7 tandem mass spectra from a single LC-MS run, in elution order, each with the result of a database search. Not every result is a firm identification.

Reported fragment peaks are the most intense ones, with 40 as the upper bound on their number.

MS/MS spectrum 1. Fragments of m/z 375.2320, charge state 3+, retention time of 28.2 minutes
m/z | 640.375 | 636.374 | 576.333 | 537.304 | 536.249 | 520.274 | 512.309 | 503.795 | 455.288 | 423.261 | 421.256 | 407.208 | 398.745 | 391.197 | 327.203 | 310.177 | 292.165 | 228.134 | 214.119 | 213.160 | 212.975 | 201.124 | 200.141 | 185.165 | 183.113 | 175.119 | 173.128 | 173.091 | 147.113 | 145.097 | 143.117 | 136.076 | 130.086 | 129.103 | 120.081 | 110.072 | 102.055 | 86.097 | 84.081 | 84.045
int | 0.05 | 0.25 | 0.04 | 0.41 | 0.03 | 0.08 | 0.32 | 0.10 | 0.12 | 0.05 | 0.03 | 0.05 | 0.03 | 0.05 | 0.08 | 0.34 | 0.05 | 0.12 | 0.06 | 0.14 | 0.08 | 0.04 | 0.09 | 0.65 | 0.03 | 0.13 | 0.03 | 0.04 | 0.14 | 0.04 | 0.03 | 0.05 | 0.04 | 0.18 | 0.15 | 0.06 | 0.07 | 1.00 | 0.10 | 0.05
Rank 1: VNLRPLGTPR with an M+1 precursor, very high, 98%
Mods: none | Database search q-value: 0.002 | Taxon: Bos taurus
Labelled peaks: imm(L/I) at 86.097; y1 at 175.119; NL-CO internal at 200.141; b2 at 214.119; NL internal at 228.134; b3-NH3 at 310.177; b3 at 327.203; y7²⁺ at 398.745; y8²⁺ at 455.288; y9-NH3²⁺ at 503.795; y9²⁺ at 512.309; y6 at 640.375

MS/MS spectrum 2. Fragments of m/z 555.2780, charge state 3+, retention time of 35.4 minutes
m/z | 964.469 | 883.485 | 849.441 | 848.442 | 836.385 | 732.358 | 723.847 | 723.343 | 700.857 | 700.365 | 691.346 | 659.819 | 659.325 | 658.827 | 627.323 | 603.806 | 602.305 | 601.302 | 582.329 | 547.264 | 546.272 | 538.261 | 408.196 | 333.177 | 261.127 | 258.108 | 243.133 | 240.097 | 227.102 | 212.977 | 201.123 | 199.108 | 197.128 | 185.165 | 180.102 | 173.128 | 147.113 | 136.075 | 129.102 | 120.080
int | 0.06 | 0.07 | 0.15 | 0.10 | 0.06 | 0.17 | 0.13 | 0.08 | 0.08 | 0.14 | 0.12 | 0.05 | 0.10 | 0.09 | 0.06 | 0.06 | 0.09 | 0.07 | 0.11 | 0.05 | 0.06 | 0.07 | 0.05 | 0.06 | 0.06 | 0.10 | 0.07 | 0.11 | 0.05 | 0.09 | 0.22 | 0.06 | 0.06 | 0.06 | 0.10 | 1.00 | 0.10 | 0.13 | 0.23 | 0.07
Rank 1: SIEQLEKEM[Oxidation]LNGQ[Deamidated]K, moderate, 70% or SIEQLEKEM[Oxidation]LN[Deamidated]GQK, very low, 30%
Localization is not certain.
Taxon: Bos taurus
Labelled peaks under the best match: y1-H2O at 129.102; y1 at 147.113; a2 at 173.128; b2 at 201.123; EQ-H2O internal at 240.097; IE internal at 243.133; EQ internal at 258.108; M[Oxidation]L internal at 261.127; y3 at 333.177; y9-H2O²⁺ at 538.261; y9²⁺ at 547.264; y10²⁺ at 603.806; y11-H2O²⁺ at 658.827; y11-NH3²⁺ at 659.325; y12-NH3²⁺ at 723.847; y12²⁺ at 732.358; y7 at 836.385; y8 at 964.469

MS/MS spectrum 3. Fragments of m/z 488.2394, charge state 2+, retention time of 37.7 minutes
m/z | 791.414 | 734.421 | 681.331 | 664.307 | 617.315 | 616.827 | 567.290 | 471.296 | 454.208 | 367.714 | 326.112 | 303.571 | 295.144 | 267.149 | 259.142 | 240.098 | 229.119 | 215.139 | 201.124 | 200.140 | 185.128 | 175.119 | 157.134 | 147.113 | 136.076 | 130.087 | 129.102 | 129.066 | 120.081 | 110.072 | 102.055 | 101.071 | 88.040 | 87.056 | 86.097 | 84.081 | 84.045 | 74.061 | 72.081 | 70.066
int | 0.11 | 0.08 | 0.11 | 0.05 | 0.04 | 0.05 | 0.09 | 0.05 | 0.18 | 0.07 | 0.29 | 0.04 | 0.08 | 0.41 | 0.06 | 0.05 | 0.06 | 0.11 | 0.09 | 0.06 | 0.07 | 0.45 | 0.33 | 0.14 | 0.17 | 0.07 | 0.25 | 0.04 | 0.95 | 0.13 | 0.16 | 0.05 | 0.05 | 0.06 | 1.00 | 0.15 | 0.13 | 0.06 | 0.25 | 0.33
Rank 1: FFNIKC[Trioxidation]R, high, 90%
Mods: trioxidation on C6 | Error: -0.1 ppm | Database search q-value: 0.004
Labelled peaks: imm(K-NH3) at 84.081; imm(L/I) at 86.097; imm(N) at 87.056; imm(F) at 120.081; y1 at 175.119; a2 at 267.149; b2 at 295.144; y2 at 326.112; y3 at 454.208; y4 at 567.290; y5-NH3 at 664.307; y5 at 681.331

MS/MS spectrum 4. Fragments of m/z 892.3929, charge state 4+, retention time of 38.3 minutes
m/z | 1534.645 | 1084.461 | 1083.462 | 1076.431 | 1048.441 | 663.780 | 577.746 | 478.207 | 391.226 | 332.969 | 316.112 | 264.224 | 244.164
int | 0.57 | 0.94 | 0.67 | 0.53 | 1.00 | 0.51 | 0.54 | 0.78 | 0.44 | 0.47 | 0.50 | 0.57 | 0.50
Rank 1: VEGEENPAEQAATAASSNSDAGNTVAM[Oxidation]QESHTESK with an M+3 precursor, low, 55% or something unlisted, low, 45%
Labelled peaks: EGE internal at 316.112; y20²⁺ at 1048.441; b10 at 1083.462; b10 iso1 at 1084.461

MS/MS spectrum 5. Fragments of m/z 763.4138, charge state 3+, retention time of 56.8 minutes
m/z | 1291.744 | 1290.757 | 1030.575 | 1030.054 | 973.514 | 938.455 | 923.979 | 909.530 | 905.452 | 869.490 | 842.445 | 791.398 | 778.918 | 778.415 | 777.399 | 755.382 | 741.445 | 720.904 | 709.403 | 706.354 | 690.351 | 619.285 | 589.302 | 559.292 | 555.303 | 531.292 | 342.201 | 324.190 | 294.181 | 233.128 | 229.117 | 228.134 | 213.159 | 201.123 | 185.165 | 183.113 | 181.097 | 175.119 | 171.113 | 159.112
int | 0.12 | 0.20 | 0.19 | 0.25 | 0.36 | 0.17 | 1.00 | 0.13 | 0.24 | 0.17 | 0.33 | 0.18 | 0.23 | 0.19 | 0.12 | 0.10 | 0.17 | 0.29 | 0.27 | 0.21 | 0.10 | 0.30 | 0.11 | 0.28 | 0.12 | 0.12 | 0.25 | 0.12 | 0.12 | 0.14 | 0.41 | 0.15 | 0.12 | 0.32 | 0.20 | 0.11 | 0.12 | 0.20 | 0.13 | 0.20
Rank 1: EVLVYQDQNFVNRPISPIR with an M+1 precursor, high, 90%
Mods: none | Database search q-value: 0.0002 | Taxon: Bos taurus
Labelled peaks: y1 at 175.119; VL-CO internal at 185.165; a2 at 201.123; VL internal at 213.159; y4-NH3²⁺ at 228.134; b2 at 229.117; b3-H2O at 324.190; b3 at 342.201; y12²⁺ at 720.904; y13²⁺ at 778.415; y13²⁺ iso1 at 778.918; y14²⁺ at 842.445; y15²⁺ at 923.979; y16²⁺ at 973.514; y17²⁺ at 1030.054

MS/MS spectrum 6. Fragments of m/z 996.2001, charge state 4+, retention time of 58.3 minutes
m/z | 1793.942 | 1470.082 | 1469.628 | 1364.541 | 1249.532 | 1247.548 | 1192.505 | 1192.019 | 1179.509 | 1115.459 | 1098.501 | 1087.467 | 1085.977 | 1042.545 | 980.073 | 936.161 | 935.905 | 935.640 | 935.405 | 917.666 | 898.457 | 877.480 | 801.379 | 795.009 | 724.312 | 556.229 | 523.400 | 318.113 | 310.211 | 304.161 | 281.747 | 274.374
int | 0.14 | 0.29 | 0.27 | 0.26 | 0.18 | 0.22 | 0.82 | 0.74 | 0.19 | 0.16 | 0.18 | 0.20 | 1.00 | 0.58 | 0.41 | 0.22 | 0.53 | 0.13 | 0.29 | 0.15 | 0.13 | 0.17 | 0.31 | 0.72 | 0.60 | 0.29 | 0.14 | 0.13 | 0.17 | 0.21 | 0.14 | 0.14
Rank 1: KIPIVSSMADPLDDDPDPDEGRLEGSEQNSHMAEER with an M+2 precursor, low, 60% or something unlisted, low, 40%
Labelled peaks: y2 at 304.161; PIV internal at 310.211; MAD internal at 318.113; y19³⁺ at 724.312; y21³⁺ at 795.009; y34⁴⁺ at 935.405; y26³⁺ at 980.073; b10 at 1042.545; y19²⁺ at 1085.977; y21²⁺ at 1192.019; y22²⁺ at 1249.532; y24²⁺ at 1364.541; y26²⁺ at 1469.628

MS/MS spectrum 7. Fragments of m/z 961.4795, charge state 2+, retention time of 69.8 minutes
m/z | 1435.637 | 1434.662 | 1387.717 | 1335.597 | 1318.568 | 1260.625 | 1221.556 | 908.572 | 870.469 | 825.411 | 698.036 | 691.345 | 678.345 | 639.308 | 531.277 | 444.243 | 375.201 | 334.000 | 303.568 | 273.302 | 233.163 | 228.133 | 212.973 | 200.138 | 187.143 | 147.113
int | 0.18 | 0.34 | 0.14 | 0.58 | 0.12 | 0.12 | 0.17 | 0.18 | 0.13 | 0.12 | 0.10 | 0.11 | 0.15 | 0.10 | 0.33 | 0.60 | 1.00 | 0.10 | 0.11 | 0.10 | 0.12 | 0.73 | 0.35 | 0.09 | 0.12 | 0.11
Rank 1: INFLVNN[Ammonia-loss]GGGQFFSPAEK, low, 45% or INFLVNNGGGQ[Ammonia-loss]FFSPAEK, very low, 25% or something unlisted, very low, 30%
Localization is not certain.
Labelled peaks under the best match: y1 at 147.113; a2 at 200.138; b2 at 228.133; b3 at 375.201; y4 at 444.243; y5 at 531.277; y6 at 678.345; y7 at 825.411; y12 at 1221.556; y13-NH3 at 1318.568; y13 at 1335.597; y14 at 1434.662

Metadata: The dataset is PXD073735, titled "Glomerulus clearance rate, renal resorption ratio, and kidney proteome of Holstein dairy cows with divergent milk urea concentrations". Organism: Bos taurus. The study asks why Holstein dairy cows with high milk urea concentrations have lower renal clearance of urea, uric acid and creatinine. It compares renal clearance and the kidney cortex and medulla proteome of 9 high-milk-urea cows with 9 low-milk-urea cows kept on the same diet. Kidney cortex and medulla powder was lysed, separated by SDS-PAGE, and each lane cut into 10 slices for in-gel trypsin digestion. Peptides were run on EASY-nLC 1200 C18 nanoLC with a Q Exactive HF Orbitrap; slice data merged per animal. The peptides result from digestion with trypsin. Instrument for these spectra: Q Exactive HF.